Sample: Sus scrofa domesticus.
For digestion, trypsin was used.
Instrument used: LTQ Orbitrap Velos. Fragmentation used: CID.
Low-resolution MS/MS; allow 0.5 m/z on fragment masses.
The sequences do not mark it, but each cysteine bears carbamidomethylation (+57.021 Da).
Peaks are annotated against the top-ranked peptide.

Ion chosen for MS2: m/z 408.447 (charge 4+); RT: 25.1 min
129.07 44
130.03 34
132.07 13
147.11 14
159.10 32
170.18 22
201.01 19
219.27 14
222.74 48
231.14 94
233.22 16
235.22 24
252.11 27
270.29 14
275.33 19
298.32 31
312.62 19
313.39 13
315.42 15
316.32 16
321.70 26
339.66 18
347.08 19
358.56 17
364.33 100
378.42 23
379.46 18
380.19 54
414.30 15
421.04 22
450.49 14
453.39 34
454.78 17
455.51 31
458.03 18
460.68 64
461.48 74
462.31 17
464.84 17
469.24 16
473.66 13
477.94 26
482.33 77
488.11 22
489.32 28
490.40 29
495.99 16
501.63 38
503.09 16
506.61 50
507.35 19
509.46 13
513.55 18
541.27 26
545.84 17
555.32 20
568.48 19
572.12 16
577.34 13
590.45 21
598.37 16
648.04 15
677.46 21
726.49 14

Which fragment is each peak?
147.11 y1+, 159.10 immonium W, 252.11 b2+, 275.33 y2+, 453.39 y7++, 460.68 y11+++, 461.48 y3+, 462.31 y3+ M+1, 477.94 b8++, 506.61 y12+++, 541.27 b4+, 545.84 y9++, 590.45 y4+, 598.37 b5+, 677.46 y5+, 726.49 b6+

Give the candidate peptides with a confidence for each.
NHCEGKDLSEWKK (confident)